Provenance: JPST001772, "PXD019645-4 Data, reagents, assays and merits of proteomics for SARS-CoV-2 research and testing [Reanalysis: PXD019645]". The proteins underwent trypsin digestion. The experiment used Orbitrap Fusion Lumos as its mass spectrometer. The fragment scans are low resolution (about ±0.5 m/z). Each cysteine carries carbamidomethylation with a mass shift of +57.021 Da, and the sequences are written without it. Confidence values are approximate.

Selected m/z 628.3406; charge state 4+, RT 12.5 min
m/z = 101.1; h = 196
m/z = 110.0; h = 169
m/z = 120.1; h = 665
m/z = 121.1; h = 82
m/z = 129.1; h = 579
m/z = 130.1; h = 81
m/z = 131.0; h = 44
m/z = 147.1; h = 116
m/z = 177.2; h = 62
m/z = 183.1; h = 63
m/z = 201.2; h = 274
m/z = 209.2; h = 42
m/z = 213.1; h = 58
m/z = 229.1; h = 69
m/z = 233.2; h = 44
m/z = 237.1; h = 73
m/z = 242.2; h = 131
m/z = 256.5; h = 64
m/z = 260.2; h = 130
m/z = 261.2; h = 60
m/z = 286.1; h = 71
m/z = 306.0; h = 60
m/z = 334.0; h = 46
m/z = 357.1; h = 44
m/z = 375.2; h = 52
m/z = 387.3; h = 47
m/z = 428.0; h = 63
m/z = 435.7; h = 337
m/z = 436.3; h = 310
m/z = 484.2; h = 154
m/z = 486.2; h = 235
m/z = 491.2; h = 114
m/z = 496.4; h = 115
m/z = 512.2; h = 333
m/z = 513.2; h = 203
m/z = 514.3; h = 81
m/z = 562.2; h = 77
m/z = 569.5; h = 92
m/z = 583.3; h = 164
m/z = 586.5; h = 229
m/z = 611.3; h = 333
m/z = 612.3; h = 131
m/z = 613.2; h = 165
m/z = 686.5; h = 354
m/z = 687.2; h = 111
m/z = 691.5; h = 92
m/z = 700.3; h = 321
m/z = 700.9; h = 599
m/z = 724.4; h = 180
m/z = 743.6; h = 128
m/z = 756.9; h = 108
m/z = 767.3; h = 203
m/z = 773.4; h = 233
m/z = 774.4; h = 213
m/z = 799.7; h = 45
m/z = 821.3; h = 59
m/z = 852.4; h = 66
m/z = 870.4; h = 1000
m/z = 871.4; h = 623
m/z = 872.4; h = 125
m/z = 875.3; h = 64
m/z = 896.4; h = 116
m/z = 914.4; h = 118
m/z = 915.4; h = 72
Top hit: DLKEPDRIVGEFLQPGGYHVLK - secure
Mods: none | Theoretical neutral mass: 2509.3329 Da | Matched intensity: 51% | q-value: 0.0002 | Observed mass: 2509.333 Da
Peak annotations: 870.4 = y8; 120.1 = imm F; 871.4 = y8 isotope; 129.1 = y1-H2O; 435.7 = y8^2; 700.3 = b12^2; 201.2 = a2; 486.2 = b4; 773.4 = y7; 110.0 = imm H; 583.3 = b5; 484.2 = b8^2; 242.2 = y2-H2O; 260.2 = y2; 147.1 = y1; 496.4 = y4; 756.9 = b13^2; 691.5 = b12-H2O^2; 562.2 = b10^2; 229.1 = b2; 852.4 = y8-H2O; 387.3 = y7^2; 357.1 = b3